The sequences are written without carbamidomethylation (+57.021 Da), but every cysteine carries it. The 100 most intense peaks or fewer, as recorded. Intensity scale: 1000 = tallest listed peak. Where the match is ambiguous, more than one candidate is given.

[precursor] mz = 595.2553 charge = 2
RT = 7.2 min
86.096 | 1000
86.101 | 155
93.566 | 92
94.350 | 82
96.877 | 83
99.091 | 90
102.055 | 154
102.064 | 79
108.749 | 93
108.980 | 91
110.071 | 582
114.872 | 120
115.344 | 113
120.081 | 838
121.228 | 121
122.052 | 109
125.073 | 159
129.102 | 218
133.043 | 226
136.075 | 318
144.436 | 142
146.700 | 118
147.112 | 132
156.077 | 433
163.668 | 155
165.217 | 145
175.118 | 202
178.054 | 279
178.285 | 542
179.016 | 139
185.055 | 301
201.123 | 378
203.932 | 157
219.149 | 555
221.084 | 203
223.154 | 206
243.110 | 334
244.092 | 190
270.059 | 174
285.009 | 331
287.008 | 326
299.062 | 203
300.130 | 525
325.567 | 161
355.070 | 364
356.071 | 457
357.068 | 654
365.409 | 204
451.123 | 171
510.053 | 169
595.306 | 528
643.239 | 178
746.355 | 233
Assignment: KGMWSEGNGSH [toss-up]
Assignments: {"156.08": "y1", "243.11": "y2", "300.13": "y3", "102.06": "immonium E", "110.07": "immonium H"}

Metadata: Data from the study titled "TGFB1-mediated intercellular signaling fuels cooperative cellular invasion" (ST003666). Source species: Homo sapiens. Digestion protease: trypsin. Which instrument and fragmentation? Thermo Orbitrap Fusion Lumos Tribrid and HCD.